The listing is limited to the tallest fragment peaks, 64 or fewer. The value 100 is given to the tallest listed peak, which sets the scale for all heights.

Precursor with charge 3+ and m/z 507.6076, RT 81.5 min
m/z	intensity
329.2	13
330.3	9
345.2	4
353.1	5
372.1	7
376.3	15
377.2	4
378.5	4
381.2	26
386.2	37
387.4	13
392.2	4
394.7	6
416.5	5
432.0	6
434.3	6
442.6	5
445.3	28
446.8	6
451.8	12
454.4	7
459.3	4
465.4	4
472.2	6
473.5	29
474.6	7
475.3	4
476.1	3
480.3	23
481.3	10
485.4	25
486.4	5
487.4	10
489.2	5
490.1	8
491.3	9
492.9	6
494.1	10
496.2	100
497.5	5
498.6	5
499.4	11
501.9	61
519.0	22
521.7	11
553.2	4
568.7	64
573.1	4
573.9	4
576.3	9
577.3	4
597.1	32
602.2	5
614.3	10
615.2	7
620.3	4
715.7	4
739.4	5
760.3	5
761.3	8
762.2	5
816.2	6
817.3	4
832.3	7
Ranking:
1. (tmt)-GFPQTFEVGPGR (99%)
PTMs: a TMT 6/10/11-plex tag on the N-terminus; Theoretical neutral mass: 1519.7986 Da; Intensity explained: 55%; Backbone bonds with an ion: 7 of 11; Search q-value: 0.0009; Source protein: Malonyl-CoA-acyl carrier protein transacylase, mitochondrial (MCAT, Q8IVS2); Protein positions: 341-352; Protein's organism: Homo sapiens; Measured neutral mass: 1519.801 Da; Order taken from the database: G1-F2, Q4-T5, P10-R12
Explained peaks:
- y3, 329.2
- y4, 386.2
- y5, 485.4
- y6, 614.3
- y7^2+, 381.2
- y9^2+, 496.2
- b2, 434.3
- b5, 760.3
- b7^2+, 519.0
- b8^2+, 568.7
- b9^2+, 597.1
- b6-H2O^2+, 445.3
- prec-H2O^3+, 501.9
- y5 M+1, 486.4

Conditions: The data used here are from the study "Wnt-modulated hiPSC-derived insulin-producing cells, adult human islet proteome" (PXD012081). Sampled organism(s): Homo sapiens. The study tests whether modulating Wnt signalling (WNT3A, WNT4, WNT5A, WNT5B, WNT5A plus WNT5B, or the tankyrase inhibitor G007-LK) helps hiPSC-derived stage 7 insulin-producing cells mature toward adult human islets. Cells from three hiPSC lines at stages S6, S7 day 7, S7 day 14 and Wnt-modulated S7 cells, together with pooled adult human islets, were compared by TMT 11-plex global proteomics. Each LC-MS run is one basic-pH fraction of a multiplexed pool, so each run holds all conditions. Recorded for this sample: run type: fraction series; material: hiPSC-derived pancreatic endocrine cells and adult pancreatic islets (mixed in TMT pool); extract: basic pH reversed-phase peptide fraction. The digestion used trypsin. The spectra come from Orbitrap Fusion, and fragmentation was by CID. The fragment scans are low resolution (about ±0.5 m/z).